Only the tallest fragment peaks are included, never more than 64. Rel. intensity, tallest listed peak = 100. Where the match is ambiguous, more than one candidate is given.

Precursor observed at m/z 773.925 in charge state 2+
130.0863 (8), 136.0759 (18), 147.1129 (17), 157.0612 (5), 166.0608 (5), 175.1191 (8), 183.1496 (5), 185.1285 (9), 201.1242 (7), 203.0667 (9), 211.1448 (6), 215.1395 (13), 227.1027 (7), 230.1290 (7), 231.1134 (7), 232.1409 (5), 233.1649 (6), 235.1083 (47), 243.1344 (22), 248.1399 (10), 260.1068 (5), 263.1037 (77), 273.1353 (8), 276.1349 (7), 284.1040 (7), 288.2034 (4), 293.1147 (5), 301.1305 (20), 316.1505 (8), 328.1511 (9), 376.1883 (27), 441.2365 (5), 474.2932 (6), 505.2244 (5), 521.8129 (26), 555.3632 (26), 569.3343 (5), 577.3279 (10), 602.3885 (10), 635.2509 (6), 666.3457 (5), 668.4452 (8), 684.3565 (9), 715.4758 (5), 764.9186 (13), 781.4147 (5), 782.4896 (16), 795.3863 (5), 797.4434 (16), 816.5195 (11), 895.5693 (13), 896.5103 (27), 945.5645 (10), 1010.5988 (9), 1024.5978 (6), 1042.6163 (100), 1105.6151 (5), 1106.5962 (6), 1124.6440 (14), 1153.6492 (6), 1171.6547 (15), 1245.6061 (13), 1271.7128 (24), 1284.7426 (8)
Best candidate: none found

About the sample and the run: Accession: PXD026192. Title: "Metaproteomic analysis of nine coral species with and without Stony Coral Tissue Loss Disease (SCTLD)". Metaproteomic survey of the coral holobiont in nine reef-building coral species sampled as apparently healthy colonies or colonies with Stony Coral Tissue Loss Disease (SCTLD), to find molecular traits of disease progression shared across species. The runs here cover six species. The sample: organism: Colpophyllia natans; material: coral nubbin (tissue with skeleton). Protein digestion was performed with trypsin. These spectra were measured on Orbitrap Fusion Lumos.